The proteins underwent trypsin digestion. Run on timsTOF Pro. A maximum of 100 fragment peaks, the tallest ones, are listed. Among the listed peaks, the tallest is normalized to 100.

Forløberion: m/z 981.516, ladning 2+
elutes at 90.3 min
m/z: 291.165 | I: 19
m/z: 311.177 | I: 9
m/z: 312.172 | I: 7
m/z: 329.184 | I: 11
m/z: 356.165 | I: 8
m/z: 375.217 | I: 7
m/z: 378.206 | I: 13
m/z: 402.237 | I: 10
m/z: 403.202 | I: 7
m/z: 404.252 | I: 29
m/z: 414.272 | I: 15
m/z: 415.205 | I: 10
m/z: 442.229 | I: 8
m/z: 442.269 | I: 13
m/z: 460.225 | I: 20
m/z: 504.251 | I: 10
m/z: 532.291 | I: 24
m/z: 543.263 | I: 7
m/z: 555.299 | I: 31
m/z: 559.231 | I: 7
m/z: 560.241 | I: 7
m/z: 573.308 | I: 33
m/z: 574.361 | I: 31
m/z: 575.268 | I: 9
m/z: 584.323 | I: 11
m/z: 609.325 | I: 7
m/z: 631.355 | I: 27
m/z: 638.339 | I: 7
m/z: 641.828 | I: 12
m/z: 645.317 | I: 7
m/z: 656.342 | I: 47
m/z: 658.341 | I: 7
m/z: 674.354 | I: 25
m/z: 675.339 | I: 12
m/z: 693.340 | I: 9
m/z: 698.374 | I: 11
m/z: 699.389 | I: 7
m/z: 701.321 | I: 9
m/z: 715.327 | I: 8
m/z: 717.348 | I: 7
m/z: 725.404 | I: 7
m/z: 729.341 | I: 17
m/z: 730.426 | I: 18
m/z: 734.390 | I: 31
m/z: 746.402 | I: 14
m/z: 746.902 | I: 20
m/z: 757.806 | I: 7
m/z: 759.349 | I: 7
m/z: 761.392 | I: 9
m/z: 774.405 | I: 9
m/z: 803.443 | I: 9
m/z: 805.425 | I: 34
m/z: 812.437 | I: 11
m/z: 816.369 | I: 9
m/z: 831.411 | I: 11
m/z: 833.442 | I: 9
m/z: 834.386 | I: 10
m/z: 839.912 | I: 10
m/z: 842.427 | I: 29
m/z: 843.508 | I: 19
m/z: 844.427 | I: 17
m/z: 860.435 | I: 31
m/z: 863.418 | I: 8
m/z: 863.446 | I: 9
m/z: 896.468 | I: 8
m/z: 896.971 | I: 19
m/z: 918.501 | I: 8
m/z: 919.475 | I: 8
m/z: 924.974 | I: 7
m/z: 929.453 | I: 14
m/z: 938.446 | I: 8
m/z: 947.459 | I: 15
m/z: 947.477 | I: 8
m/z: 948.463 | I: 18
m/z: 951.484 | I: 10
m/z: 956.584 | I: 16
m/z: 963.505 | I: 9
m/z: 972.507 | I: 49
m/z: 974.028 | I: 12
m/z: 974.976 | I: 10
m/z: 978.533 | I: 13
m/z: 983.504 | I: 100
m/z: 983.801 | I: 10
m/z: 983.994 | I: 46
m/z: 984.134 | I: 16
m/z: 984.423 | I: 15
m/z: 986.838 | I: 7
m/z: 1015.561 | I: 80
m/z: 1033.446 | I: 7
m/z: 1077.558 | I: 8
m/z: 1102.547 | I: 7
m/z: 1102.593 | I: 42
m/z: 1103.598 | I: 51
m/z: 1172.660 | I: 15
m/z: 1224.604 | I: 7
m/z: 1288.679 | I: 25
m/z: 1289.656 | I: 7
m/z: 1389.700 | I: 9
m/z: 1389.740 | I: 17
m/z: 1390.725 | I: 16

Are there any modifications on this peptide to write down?
Yes. On the peptide: carbamidomethylation on C13.

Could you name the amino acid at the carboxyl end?
Lysine (K)

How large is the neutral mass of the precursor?
(m/z − 1.00728) × 2 = 1961.017 Da.

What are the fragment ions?
mz,ion
291.165,y_3
404.252,y_4
574.361,y_6
734.390,y_7
805.425,y_8
918.501,y_9
1015.561,y_10
1102.593,y_11
1288.679,y_12
1389.700,y_13
839.912,y_16^2
896.468,y_17^2
924.974,y_18^2
442.269,b_5
573.308,b_6
674.354,b_7
860.435,b_8
947.459,b_9
717.348,y_7-NH3
831.411,y_16-NH3^2
555.299,b_6-H2O
656.342,b_7-H2O
842.427,b_8-H2O
929.453,b_9-H2O
414.272,a_5
919.475,a_9
972.507,p-H2O^2
329.184,int. GIGT
403.202,int. IGTM
1103.598,y_11 13C

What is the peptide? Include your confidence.
1. IGIGTMTWSPLAC(+57.02)GLLSGK (99%)

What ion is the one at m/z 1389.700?
m/z 1389.700 is y_13: the last 13 residues (TWSPLACGLLSGK), charge 1+.

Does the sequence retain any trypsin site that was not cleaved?
Zero missed sites.